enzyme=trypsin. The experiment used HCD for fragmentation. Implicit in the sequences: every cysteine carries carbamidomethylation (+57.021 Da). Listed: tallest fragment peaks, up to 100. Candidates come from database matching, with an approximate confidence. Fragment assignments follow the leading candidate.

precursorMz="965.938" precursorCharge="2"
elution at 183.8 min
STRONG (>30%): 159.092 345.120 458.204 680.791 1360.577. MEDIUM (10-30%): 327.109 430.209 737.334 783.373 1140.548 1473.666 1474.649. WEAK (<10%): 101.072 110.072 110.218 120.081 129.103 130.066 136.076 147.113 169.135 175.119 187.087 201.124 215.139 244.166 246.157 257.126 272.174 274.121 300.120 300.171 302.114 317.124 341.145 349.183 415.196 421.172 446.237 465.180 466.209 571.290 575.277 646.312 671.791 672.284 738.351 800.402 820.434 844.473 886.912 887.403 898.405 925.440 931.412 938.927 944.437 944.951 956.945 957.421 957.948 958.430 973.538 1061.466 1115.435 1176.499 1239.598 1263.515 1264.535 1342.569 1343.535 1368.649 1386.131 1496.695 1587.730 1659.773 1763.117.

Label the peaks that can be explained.
175.119: y1; 246.157: y2; 446.237: y4; 575.277: y5; 646.312: y6; 783.373: y7; 898.405: y8; 1061.466: y9; 1176.499: y10; 1263.515: y11; 1360.577: y12; 680.791: y12^2; 1473.666: y13; 737.334: y13^2; 886.912: y15^2; 345.120: b2; 458.204: b3; 571.290: b4; 1342.569: y12-18; 1343.535: y12-17; 671.791: y12-18^2; 672.284: y12-17^2; 327.109: b2-18; 317.124: a2; 430.209: a3; 957.421: precursor-17^2; 272.174: internal-WI-28; 300.120: internal-PSD; 300.171: internal-WI; 110.072: imm H; 136.076: imm Y; 159.092: imm W

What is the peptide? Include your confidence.
1. [Carbamyl]-DWILPSDYDHAEAEAR, probability 99%

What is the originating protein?
Calumenin (CALU, O43852), residues 256 to 271.

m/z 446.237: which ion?
Ion: y4. m/z: 446.237. Corresponds to the last 4 residues (AEAR), charge 1+.